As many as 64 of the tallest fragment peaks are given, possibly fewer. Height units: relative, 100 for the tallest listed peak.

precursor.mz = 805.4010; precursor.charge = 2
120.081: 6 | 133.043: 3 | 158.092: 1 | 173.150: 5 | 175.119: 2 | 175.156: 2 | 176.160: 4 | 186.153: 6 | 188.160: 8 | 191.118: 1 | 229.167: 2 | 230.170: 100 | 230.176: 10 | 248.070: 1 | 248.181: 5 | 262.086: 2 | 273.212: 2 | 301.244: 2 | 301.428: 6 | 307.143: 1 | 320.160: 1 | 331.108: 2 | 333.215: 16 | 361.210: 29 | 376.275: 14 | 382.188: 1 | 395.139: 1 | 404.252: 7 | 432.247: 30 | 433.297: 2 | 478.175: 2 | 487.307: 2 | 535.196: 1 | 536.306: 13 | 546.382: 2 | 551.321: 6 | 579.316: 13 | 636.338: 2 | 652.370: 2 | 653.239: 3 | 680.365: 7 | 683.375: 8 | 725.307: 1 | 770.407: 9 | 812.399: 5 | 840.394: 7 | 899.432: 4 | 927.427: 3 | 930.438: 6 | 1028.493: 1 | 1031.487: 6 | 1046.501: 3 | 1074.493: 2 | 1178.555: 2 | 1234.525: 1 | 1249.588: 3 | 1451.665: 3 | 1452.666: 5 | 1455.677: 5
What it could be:
- (tmt)-MAFTC(cam)SFC(cam)K(tmt): 0.99
PTMs: a TMT 6/10/11-plex tag on the N-terminus, carbamidomethylation on C5, carbamidomethylation on C8 and a TMT 6/10/11-plex tag on K9; Error: +0.4 ppm; Share of listed intensity explained: 77%
Fragment assignments: whole tag at 230.170; b2+ at 432.247; b1+ at 361.210; a1+ at 333.215; y1+ at 376.275; b3+ at 579.316; y2+ at 536.306; y4+ at 770.407; y3+ at 683.375; a2+ at 404.252; b4+ at 680.365; b5+ at 840.394; imm F at 120.081; y5+ at 930.438; y6+ at 1031.487; a3+ at 551.321; a5+ at 812.399; a6+ at 899.432; b6+ at 927.427; a7+ at 1046.501; imm C(cam) at 133.043; y8+ at 1249.588; b7+ at 1074.493; a4+ at 652.370; TC(cam) internal at 262.086; y7+ at 1178.555; C(cam)SF internal at 395.139; b8+ at 1234.525; AFT internal at 320.160; C(cam)S internal at 248.070

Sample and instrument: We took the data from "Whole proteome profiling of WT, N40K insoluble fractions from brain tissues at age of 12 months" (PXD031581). Organism: Mus musculus. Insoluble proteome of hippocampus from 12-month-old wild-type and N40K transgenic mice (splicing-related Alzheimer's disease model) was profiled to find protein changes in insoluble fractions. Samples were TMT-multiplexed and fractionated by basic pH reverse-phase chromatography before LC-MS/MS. Sample conditions: run type: fraction series; material: hippocampus; time: 12 months of age; extract: RIPA-insoluble fraction (8 M urea, 2% SDS); tmt mix: wild type and N40K transgenic; fraction: 36. Peptides were generated by digestion with trypsin. Spectra were acquired by HCD fragmentation; the instrument was Q Exactive HF.